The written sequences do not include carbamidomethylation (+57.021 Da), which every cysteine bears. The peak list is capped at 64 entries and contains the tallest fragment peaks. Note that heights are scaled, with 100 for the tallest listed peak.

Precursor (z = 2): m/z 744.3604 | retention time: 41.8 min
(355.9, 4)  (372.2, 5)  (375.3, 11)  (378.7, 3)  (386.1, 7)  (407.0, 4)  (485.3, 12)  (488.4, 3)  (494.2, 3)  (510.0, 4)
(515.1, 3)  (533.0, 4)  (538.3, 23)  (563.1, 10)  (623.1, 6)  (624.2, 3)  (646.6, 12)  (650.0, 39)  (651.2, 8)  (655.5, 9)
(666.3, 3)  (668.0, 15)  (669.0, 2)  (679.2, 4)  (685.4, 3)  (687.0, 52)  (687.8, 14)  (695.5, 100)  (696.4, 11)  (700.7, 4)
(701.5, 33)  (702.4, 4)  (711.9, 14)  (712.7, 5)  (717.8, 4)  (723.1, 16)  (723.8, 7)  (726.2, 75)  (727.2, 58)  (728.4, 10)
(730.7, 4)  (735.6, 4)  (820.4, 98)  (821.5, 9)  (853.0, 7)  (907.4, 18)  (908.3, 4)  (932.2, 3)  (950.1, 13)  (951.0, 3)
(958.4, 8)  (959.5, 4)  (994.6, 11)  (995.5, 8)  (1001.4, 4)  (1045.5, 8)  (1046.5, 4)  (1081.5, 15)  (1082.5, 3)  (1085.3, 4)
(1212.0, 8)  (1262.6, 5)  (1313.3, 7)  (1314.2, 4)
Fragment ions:
ion	m/z
y3	375.3
y4	538.3
y6	666.3
y7	723.1
y8	820.4
y9	907.4
y10	994.6
y11	1081.5
b3	407.0
b4	494.2
b6	668.0
b5-H2O	563.1
b6 iso1	669.0
y8 iso1	821.5
y9 iso1	908.3
y10 iso1	995.5
y11 iso1	1082.5
Hits:
1. (carb)-SLYSSSPGGAYVTR [85%]
Molecular formula: C64H98N18O23
Precursor error: +0.7 ppm
Protein match: Vimentin (Vim, P20152)
Precursor neutral mass: 1486.706 Da

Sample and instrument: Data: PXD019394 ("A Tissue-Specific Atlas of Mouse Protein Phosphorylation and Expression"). The sample derives from Mus musculus. Sample details: run type: fraction series; material: testis; extract: phosphopeptides, SCX-IMAC enrichment; fraction: 3. Proteolytic enzyme: trypsin. The instrument was LTQ Orbitrap, and the fragmentation method was CID. Fragment masses are of low resolution, good to about 0.5 m/z.